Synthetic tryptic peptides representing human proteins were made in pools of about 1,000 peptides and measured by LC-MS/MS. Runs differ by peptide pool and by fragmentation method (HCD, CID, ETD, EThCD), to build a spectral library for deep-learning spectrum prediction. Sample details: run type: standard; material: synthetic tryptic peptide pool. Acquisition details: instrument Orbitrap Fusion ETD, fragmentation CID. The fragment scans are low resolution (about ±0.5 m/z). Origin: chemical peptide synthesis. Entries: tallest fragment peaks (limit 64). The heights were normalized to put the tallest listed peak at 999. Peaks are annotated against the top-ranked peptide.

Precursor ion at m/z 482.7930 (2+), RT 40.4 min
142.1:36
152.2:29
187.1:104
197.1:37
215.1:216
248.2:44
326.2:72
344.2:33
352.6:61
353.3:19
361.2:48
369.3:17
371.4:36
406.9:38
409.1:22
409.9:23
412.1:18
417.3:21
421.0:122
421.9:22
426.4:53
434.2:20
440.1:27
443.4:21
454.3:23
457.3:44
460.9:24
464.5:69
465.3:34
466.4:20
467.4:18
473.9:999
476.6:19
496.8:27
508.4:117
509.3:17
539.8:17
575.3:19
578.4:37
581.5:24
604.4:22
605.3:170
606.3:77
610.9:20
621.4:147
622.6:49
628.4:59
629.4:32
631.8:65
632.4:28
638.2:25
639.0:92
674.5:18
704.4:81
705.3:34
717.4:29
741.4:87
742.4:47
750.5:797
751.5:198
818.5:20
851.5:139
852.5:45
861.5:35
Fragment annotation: [(248.2, "y2 +TK"), (361.2, "y3 +I"), (508.4, "y4 +F"), (621.4, "y5 +L"), (750.5, "y6 +E"), (851.5, "y7 +T"), (215.1, "b2 +LT"), (457.3, "b4 +EL"), (717.4, "b6 +FI"), (818.5, "b7 +T"), (197.1, "b2-H2O"), (326.2, "b3-H2O"), (187.1, "a2"), (473.9, "p-H2O^2"), (509.3, "y4 isotope"), (622.6, "y5 isotope"), (751.5, "y6 isotope"), (852.5, "y7 isotope")]
Call: LTELFITK
Assignment confidence: 99%
Molecular formula: C46H77N9O13
Monoisotopic mass: 963.5641 Da
Explained intensity: 63%
Order not shown by the fragments: none